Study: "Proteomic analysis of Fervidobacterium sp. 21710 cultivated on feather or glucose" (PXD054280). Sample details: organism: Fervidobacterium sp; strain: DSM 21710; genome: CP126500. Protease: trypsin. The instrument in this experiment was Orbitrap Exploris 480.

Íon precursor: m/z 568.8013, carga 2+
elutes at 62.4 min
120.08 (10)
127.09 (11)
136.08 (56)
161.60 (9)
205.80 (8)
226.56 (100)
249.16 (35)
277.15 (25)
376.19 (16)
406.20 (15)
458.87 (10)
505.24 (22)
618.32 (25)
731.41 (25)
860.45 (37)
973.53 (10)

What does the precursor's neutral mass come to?
From (m/z − 1.00728) × 2 we get 1135.588 Da.

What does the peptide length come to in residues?
A total of 10 residues.

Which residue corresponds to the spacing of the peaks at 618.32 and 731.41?
Taking the difference yields 113.09, in agreement with leucine or isoleucine (L/I), residue mass 113.08.

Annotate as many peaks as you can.
376.19  y(4)
505.24  y(5)
618.32  y(6)
731.41  y(7)
860.45  y(8)
973.53  y(9)
277.15  b(2)
406.20  b(3)
249.16  a(2)
136.08  imm. Y

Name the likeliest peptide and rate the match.
YLELLESGGR [99%]

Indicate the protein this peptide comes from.
Peptidase M3 (JM64_00710, A0A172T132, Fervidobacterium pennivorans), residues 529 to 538 (shared; other genes: 3).

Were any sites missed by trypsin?
The peptide contains none.